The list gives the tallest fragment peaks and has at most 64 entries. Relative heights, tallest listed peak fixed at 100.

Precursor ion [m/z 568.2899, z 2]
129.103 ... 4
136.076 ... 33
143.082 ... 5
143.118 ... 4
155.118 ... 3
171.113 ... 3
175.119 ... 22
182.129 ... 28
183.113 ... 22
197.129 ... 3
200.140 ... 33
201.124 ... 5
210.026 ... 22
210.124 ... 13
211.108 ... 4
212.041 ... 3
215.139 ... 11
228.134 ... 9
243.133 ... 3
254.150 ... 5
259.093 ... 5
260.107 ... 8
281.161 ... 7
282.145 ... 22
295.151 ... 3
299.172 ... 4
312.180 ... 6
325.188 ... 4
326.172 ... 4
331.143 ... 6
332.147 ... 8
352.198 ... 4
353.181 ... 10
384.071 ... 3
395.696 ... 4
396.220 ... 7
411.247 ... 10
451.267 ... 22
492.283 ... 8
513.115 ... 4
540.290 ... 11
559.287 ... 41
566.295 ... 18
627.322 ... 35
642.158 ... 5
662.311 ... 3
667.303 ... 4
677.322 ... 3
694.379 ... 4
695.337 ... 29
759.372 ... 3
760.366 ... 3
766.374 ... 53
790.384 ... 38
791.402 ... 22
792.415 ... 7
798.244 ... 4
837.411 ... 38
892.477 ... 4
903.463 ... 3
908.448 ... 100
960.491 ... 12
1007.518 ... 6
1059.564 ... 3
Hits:
1. QVAAAEDYLR (prob. 99%)
Modified residues: none
Theoretical neutral mass: 1134.5669 Da
Cleavages seen: 8 of 9
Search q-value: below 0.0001
Precursor neutral mass: 1134.565 Da
Residues whose order the peaks leave open: Y8-L9
Fragment ions: 136.076 imm Y | 143.082 internal-AA | 143.118 internal-VA-CO | 171.113 internal-VA | 175.119 y1 | 200.140 a2 | 210.124 b2-H2O | 211.108 b2-NH3 | 228.134 b2 | 281.161 b3-H2O | 282.145 b3-NH3 | 299.172 b3 | 352.198 b4-H2O | 353.181 b4-NH3 | 451.267 y3 | 559.287 precursor-H2O++ | 566.295 y4 | 667.303 b7-H2O | 677.322 y5-H2O | 695.337 y5 | 766.374 y6 | 837.411 y7 | 908.448 y8 | 1007.518 y9

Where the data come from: The sample was prepared from Moorella thermoacetica ATCC 39073. Sample conditions: strain: ATCC 39073. Enzyme used for proteolysis: trypsin. The peptide ions were fragmented by HCD; the mass spectrometer was Orbitrap Fusion Lumos.